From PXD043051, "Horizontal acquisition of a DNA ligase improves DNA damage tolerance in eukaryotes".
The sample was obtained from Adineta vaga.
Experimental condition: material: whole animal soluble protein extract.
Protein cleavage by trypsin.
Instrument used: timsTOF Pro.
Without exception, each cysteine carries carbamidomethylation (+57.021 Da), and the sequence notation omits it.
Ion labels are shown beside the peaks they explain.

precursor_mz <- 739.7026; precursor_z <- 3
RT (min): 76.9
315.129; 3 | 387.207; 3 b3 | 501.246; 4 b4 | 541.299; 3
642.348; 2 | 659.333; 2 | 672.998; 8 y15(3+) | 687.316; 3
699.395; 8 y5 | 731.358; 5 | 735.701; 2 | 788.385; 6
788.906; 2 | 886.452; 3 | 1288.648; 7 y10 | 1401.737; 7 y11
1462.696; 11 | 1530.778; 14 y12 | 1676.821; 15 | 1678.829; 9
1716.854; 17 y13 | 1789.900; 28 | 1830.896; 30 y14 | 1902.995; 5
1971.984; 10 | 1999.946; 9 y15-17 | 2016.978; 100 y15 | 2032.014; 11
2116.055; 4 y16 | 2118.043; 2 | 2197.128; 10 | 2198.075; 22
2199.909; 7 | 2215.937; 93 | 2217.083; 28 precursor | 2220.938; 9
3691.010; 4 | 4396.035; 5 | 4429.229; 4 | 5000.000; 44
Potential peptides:
  TVWNWELMNESKPIWQR - very strong
Modified residues: none | Share of listed intensity explained: 43% | Bonds covered: 8 of 16 | Measured neutral mass: 2216.086 Da | Order not shown by the fragments: M8-K12, P13-R17